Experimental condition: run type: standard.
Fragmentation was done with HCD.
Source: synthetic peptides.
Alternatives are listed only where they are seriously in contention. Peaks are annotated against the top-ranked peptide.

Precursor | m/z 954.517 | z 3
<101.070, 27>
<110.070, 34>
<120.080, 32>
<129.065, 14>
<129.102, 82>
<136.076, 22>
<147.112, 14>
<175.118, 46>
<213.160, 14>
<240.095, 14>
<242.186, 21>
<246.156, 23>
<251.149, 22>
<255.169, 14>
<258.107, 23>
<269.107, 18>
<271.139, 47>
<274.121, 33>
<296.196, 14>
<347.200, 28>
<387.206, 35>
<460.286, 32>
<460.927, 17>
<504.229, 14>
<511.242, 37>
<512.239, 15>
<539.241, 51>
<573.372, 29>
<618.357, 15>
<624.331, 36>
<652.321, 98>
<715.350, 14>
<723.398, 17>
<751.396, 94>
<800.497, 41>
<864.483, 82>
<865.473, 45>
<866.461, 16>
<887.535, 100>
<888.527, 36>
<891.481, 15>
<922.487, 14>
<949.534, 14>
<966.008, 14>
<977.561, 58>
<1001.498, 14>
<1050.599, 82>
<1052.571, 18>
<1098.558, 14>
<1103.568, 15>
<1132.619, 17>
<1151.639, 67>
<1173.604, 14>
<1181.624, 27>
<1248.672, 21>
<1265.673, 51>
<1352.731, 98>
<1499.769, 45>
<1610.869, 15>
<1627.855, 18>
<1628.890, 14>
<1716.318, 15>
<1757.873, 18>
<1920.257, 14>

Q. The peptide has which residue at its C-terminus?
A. Arginine, symbol R.

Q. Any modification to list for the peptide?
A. No reportable modification.

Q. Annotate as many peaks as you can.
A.
| m/z | ion |
|---|---|
| 175.118 | y1 +R |
| 246.156 | y2 +A |
| 347.200 | y3 +T |
| 460.286 | y4 +L |
| 573.372 | y5 +I |
| 800.497 | y7 +NL |
| 887.535 | y8 +S |
| 1050.599 | y9 +Y |
| 1151.639 | y10 +T |
| 1265.673 | y11 +N |
| 1352.731 | y12 +S |
| 1499.769 | y13 +F |
| 1627.855 | y14 +Q |
| 271.139 | b3 +AAQ |
| 539.241 | b5 +MH |
| 652.321 | b6 +L |
| 751.396 | b7 +V |
| 864.483 | b8 +L |
| 977.561 | b9 +L |
| 1248.672 | y11-NH3 |
| 624.331 | y11-H2O++ |
| 511.242 | a5 |
| 723.398 | a7 |
| 213.160 | int. LV |
| 242.186 | int. LK |
| 251.149 | int. HL |
| 258.107 | int. EQ |
| 269.107 | int. MH |
| 101.070 | Imm-Q |
| 110.070 | Imm-H |
| 120.080 | Imm-F |
| 136.076 | Imm-Y |

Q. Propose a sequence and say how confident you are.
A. AAQMHLVLLKEQFSNTYSNLILTAR [near certain]